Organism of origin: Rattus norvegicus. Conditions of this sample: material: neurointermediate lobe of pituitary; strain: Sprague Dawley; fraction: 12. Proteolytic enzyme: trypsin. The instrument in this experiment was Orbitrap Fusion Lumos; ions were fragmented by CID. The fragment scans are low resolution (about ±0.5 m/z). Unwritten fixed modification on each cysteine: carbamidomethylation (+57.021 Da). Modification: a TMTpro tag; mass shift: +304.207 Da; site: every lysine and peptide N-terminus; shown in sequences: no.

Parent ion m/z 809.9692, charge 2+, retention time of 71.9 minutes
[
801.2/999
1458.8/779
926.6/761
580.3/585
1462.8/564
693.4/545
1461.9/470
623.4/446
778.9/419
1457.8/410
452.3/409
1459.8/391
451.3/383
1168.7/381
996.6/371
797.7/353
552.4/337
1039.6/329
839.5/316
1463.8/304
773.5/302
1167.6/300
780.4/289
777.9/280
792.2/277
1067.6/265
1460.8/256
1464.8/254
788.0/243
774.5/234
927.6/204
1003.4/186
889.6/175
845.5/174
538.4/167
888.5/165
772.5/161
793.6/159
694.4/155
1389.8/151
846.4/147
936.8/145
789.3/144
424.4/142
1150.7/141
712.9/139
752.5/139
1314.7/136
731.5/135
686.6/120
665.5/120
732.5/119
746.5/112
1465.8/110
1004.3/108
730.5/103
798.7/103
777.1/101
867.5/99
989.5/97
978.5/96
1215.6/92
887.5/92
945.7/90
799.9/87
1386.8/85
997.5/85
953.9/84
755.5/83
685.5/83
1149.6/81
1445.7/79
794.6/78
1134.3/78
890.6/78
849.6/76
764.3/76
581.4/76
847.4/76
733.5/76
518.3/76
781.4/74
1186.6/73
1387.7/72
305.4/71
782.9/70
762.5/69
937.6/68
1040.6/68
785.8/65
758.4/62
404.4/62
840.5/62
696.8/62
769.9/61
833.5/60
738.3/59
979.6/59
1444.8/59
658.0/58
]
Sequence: FQISSEATK
Estimated confidence: 99%
Lower-ranked matches: none found
Modifications: only the fixed ones | Molecular formula: C60[13C]14H121N13[15N]4O22 | Theoretical neutral mass: 1617.9223 Da | Mass error: +0.9 ppm | Bonds covered: 8 of 8 | Taxon: Rattus norvegicus | Neutral mass: 1617.924 Da | Residues whose order the peaks leave open: none
Fragment ions: a1+ (424.4), y1+ (451.3), b1+ (452.3), y2+ or a2+ (552.4), b2+ (580.3), b2+ 13C (581.4), y3+ (623.4), a3+ (665.5), b3+ (693.4), b3+ 13C (694.4), y4+ (752.5), b4-H2O+ (762.5), b4+ (780.4), b4+ 13C (781.4), precursor-H2O++ (801.2), y5+ (839.5), y5+ 13C (840.5), b5-H2O+ (849.6), b5+ (867.5), y6+ (926.6), y6+ 13C (927.6), b6-H2O+ (978.5), b6+ (996.6), b6+ 13C (997.5), y7+ (1039.6), y7+ 13C (1040.6), b7+ (1067.6), b8-H2O+ or y8-NH3+ (1150.7), y8+ (1167.6), b8+ (1168.7)